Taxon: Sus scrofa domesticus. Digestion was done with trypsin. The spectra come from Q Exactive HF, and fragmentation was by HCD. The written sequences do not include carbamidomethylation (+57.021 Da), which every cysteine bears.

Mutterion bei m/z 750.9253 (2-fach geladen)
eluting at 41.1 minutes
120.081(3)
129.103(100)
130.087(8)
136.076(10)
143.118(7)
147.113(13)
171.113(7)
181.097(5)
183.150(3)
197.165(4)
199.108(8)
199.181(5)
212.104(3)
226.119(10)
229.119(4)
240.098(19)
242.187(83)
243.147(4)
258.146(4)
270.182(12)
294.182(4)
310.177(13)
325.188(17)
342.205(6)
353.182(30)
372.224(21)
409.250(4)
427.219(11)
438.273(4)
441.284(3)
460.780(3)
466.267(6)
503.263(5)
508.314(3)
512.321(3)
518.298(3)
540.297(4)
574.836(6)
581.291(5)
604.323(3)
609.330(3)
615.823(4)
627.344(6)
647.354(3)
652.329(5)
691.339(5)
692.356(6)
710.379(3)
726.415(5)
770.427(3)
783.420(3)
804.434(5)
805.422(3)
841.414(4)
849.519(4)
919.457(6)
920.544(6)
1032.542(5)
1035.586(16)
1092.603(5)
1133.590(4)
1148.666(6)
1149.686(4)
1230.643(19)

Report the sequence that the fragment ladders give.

The neutral mass is 1499.836 Da for the 2+ precursor at m/z 750.9253.

y ladder from the C-terminus, baseline water + proton = 19.018:
y1 147.113: +128.095 = K
y2 310.177: +163.064 = Y
y3 409.250: +99.073 = V
y4 508.314: +99.064 = V
y? 849.519: +341.205 = an unread stretch
y? 1035.586: +186.067 = possibly W, or A + D, or E + G
y? 1148.666: +113.080 = L/I
Mass difference, last y ion to MH+: 352.18 = an unread stretch

b ladder as read from the N-terminus, with a proton (1.007) as the base:
b? 240.098: +239.091 = an unread stretch
b? 353.182: +113.084 = L/I
b? 466.267: +113.085 = L/I
b? 581.291: +115.024 = D
b? 652.329: +71.038 = A
b? 1092.603: +440.274 = an unread stretch
How far from the last b ion to MH+ minus water? 390.23 = an unread stretch

These steps get as far as (239.091 Da)LLDA(341.205 Da)VVYK, leaving the gaps open. Each L may be isoleucine.

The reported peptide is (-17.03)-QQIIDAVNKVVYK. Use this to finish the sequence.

239.091 = (-17.03)-QQ (calculated 239.091)
341.205 = VNK (calculated 341.206)
Calculated mass 1499.835 Da; observed 1499.836 Da.

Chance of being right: 0.99
Fragment assignments:
* 147.113 = y_1
* 310.177 = y_2
* 409.250 = y_3
* 508.314 = y_4
* 849.519 = y_7
* 460.780 = y_8(2+)
* 1035.586 = y_9
* 518.298 = y_9(2+)
* 1148.666 = y_10
* 574.836 = y_10(2+)
* 240.098 = b_2
* 353.182 = b_3
* 466.267 = b_4
* 581.291 = b_5
* 652.329 = b_6
* 1092.603 = b_10
* 129.103 = y_1-18
* 130.087 = y_1-17
* 212.104 = a_2
* 325.188 = a_3
* 438.273 = a_4
* 342.205 = internal IID
* 441.284 = internal VNKV
* 136.076 = imm. Y